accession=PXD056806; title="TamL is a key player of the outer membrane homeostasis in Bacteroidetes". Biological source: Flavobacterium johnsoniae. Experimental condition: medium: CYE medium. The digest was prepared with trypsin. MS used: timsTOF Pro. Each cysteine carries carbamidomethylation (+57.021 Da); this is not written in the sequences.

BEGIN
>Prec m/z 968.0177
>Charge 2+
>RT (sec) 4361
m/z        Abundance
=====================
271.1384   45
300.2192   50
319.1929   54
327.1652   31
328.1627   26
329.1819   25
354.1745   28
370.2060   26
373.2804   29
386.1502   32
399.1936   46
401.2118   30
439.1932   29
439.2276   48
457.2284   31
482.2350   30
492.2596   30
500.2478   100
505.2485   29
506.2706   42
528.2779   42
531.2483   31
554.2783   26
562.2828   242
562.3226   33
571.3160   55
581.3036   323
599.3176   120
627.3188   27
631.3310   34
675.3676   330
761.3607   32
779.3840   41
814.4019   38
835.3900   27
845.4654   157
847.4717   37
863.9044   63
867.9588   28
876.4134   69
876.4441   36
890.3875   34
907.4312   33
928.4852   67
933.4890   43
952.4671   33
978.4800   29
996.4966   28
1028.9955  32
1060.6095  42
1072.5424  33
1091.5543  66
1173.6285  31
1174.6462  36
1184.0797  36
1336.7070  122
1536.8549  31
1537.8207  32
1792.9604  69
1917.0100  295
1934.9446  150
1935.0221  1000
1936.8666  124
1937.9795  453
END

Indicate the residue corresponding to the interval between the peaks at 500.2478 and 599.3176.
They sit 99.0698 apart, and that matches valine (V) (residue mass 99.0684).

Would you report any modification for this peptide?
None to report.

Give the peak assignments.
319.1929: y3 +TAK | 562.2828: y6 +GDA | 675.3676: y7 +I | 845.4654: y9 +GI | 1173.6285: y12 +NTI | 1336.7070: y13 +Y | 1536.8549: y15 +TV | 1792.9604: y19 | 271.1384: b4 | 328.1627: b5 +G | 399.1936: b6 +A | 500.2478: b7 +T | 599.3176: b8 +V | 876.4134: b10 +YN | 482.2350: b7-H2O | 581.3036: b8-H2O | 1072.5424: b12-H2O | 571.3160: a8 | 1935.0221: precursor | 329.1819: internal-NTI

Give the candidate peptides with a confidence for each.
AAGAGATVYNTIGIIGDATAK 99%